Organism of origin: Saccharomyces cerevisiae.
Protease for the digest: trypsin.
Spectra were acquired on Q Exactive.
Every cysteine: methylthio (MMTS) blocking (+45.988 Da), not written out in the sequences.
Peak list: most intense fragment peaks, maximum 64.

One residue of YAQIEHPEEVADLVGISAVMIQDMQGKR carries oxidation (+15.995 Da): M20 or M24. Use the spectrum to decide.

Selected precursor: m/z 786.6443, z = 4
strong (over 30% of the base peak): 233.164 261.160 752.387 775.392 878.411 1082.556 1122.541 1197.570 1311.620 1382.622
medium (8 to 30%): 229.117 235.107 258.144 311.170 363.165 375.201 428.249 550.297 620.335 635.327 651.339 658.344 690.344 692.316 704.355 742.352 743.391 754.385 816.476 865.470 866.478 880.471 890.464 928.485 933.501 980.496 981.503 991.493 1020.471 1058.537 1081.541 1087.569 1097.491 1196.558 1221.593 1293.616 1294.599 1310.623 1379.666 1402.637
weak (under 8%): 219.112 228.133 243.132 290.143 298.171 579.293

Checked against y5 at 635.327, y7 at 878.411 and y8 at 991.493: M24 fits, no fit for M20. Site = M24; peptide = YAQIEHPEEVADLVGISAVMIQDM[Oxidation]QGKR.

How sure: 99%
What each peak is: 1382.622 (b12); 775.392 (y14^2+); 1122.541 (y9); 878.411 (y7); 743.391 (y14-64^2+); 1058.537 (y9-64); 235.107 (b2); 742.352 (b6); 1196.558 (b10); 991.493 (y8); 258.144 (internal GIS); 635.327 (y5); 363.165 (b3); 1221.593 (y10); 1379.666 (y12); 690.344 (y12^2+); 1097.491 (b9); 550.297 (y15^3+); 658.344 (y12-64^2+)